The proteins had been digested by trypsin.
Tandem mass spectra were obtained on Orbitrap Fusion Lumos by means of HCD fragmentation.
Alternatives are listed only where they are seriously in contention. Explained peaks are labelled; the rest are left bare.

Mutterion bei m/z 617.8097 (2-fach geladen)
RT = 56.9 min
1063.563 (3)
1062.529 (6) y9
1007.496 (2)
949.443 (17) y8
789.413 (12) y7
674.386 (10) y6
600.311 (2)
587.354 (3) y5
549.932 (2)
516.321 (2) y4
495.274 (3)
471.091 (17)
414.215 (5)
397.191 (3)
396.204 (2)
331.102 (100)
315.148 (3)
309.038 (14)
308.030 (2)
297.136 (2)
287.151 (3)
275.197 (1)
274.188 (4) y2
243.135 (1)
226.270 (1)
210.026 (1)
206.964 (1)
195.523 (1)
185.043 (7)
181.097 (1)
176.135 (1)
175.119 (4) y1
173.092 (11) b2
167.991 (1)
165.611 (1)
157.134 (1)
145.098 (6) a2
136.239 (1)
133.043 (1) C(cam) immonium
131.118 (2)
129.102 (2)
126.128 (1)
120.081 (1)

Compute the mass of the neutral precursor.
Computed: 1233.605 Da. Method: (m/z − 1.00728) × 2.

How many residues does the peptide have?
Residues: 11.

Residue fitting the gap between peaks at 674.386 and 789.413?
The interval measures 115.027 and matches aspartate (D), residue mass 115.027.

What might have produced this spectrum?
TALC(+57.02)DSALEVR, near certain

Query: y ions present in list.
y1, y2, y4, y5, y6, y7, y8 and y9.

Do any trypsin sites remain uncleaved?
No missed sites.

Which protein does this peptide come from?
Protein ILITYHIA (ILA, F4I893), residues 2040 to 2050; the same sequence is also encoded elsewhere (other genes: 4).

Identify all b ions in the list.
b2.